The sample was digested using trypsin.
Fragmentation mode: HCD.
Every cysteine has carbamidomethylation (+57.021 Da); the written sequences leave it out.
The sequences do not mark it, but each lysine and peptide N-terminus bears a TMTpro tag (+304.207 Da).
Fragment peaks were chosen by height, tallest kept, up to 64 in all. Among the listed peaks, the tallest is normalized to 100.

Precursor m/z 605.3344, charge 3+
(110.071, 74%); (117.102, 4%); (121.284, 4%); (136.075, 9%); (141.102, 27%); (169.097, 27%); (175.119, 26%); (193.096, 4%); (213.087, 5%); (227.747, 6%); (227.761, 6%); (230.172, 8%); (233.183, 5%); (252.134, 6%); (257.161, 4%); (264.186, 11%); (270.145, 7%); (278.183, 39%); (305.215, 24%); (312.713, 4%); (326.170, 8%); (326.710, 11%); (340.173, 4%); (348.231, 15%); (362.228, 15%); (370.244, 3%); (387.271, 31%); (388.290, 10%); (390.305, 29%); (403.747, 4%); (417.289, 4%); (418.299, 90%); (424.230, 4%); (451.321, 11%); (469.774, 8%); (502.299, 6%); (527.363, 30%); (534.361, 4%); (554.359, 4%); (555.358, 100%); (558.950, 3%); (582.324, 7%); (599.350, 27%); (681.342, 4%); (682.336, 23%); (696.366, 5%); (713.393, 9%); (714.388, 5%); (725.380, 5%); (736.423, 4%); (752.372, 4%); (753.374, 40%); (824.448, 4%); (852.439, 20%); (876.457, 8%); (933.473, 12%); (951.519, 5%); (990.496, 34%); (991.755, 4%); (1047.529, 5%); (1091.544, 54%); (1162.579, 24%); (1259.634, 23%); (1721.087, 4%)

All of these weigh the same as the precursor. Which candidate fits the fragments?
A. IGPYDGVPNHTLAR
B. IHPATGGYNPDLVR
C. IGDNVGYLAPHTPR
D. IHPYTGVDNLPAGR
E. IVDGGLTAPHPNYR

Which one? B, IHPATGGYNPDLVR. Match counts for b and y ions: 2 for A, 17 for B, 2 for C, 8 for D and 2 for E.

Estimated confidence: confident
Ion assignments: [(175.119, "y1"), (387.271, "y3"), (502.299, "y4"), (599.350, "y5"), (713.393, "y6"), (876.457, "y7"), (933.473, "y8"), (990.496, "y9"), (1091.544, "y10"), (1162.579, "y11"), (1259.634, "y12"), (418.299, "b1"), (555.358, "b2"), (278.183, "b2 2+"), (326.710, "b3 2+"), (362.228, "b4 2+"), (469.774, "b7 2+"), (257.161, "y2-NH3"), (370.244, "y3-NH3"), (582.324, "y5-NH3"), (696.366, "y6-NH3"), (403.747, "b5-H2O 2+"), (390.305, "a1"), (527.363, "a2"), (141.102, "internal-PA-CO"), (169.097, "internal-PA"), (213.087, "internal-PD"), (252.134, "internal-PAT-H2O"), (270.145, "internal-PAT"), (326.170, "internal-PDL"), (110.071, "immonium H"), (136.075, "immonium Y"), (305.215, "whole tag")]